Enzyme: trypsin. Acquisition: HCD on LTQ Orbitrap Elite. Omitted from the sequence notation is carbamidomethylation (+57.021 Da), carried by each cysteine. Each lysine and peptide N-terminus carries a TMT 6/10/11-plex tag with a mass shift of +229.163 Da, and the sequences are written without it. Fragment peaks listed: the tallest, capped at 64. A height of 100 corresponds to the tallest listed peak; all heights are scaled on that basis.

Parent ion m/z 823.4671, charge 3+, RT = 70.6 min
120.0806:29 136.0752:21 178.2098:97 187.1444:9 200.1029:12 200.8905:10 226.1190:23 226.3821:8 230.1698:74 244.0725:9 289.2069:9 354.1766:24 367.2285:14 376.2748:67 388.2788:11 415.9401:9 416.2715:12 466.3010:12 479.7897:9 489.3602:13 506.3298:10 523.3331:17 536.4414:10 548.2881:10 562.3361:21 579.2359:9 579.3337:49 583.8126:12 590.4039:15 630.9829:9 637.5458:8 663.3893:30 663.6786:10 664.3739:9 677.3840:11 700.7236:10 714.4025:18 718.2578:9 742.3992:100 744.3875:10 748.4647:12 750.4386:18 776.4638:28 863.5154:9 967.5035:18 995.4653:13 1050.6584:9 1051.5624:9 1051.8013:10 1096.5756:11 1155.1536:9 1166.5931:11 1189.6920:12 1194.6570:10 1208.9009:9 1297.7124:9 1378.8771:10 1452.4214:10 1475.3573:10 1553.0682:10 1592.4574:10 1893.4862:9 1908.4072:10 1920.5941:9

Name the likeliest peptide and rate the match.
* SVYYPQQAITIAQITGEK - confident

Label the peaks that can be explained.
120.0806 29 unknown
136.0752 21 imm(Y)
178.2098 97 unknown
187.1444 9 unknown
200.1029 12 unknown
200.8905 10 unknown
226.1190 23 unknown
226.3821 8 unknown
230.1698 74 tag ion
244.0725 9 unknown
289.2069 9 a1
354.1766 24 int. PQQ
367.2285 14 unknown
376.2748 67 y1
388.2788 11 a2
415.9401 9 unknown
416.2715 12 b2
466.3010 12 unknown
479.7897 9 unknown
489.3602 13 unknown
506.3298 10 unknown
523.3331 17 unknown
536.4414 10 unknown
548.2881 10 unknown
562.3361 21 y3
579.2359 9 unknown
579.3337 49 b3
583.8126 12 unknown
590.4039 15 unknown
630.9829 9 unknown
637.5458 8 unknown
663.3893 30 y4
663.6786 10 unknown
664.3739 9 unknown
677.3840 11 unknown
700.7236 10 unknown
714.4025 18 a4
718.2578 9 unknown
742.3992 100 b4
744.3875 10 unknown
748.4647 12 unknown
750.4386 18 unknown
776.4638 28 y5
863.5154 9 unknown
967.5035 18 b6
995.4653 13 unknown
1050.6584 9 unknown
1051.5624 9 unknown
1051.8013 10 unknown
1096.5756 11 unknown
1155.1536 9 unknown
1166.5931 11 b8
1189.6920 12 y9
1194.6570 10 unknown
1208.9009 9 unknown
1297.7124 9 unknown
1378.8771 10 unknown
1452.4214 10 unknown
1475.3573 10 unknown
1553.0682 10 unknown
1592.4574 10 unknown
1893.4862 9 unknown
1908.4072 10 unknown
1920.5941 9 unknown

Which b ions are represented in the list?
b2, b3, b4, b6 and b8.